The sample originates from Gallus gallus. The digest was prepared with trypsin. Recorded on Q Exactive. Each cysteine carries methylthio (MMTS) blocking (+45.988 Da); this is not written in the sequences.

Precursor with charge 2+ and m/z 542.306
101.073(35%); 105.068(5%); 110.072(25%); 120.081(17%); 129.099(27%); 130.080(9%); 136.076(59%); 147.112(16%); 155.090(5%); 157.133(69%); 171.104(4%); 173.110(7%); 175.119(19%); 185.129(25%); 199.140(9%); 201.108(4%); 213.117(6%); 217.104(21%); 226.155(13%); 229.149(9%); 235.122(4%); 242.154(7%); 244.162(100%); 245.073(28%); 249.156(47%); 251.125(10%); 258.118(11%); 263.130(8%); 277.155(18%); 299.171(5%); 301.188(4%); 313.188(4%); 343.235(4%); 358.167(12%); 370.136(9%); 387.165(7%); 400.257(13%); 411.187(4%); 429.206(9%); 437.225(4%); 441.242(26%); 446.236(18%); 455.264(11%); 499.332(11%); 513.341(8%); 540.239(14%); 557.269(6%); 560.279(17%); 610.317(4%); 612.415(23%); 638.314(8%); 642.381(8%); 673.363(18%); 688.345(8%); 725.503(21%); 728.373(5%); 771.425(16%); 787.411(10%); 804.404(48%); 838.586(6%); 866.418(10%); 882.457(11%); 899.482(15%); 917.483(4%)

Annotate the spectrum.
147.11: y1 +K; 244.16: y2 +P; 343.24: y3 +V; 400.26: y4 +G; 513.34: y5 +L; 642.38: y6 +E; 771.43: y7 +E; 899.48: y8 +Q; 185.13: b2 +AL; 313.19: b3 +Q; 226.16: y2-18; 882.46: y8-17; 441.24: y8-18(2+); 157.13: a2

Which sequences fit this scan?
ALQEELGVPK
Match confidence: 0.99
Looks chimeric with: YIMLNPSSR (2+), giving 175.12: y1; 277.16: b2; 446.24: y4; 560.28: y5; 673.36: y6; 804.40: y7; 917.48: y8